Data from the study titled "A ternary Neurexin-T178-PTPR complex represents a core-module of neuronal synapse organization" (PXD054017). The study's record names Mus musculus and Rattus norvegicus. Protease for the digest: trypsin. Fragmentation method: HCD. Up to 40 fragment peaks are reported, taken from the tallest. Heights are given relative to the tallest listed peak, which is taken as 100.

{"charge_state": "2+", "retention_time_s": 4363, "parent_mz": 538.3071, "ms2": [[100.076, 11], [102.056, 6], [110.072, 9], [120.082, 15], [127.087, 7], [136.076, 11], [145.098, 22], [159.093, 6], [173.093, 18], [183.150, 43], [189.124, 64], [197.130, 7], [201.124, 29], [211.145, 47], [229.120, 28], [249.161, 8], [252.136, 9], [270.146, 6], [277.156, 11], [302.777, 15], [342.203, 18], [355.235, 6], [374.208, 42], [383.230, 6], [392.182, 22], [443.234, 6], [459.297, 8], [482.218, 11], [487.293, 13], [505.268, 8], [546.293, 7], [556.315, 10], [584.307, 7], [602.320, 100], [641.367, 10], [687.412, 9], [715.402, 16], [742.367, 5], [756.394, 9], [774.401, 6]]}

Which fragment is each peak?
602.32: internal-PIYLD, 189.12: y2, 374.21: internal-PIY, 392.18: internal-YLD, 145.10: a2, 173.09: b2, 342.20: internal-LDI, 715.40: internal-PIYLDI, 487.29: internal-PIYL, 136.08: Imm-Y, 641.37: b6-H2O, 252.14: b3-H2O, 756.39: b7-H2O, 505.27: internal-IYLD, 546.29: b5, 355.24: a4, 774.40: b7, 270.15: b3, 383.23: b4

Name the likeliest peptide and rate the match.
ATPIYLDILG
Certainty: 0.99

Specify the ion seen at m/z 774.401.
The ion at m/z 774.401 is b7, corresponding to the first 7 residues (ATPIYLD), charge 1+.

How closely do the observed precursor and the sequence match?
Theoretical m/z = 538.3053, thus error = +3.3 ppm.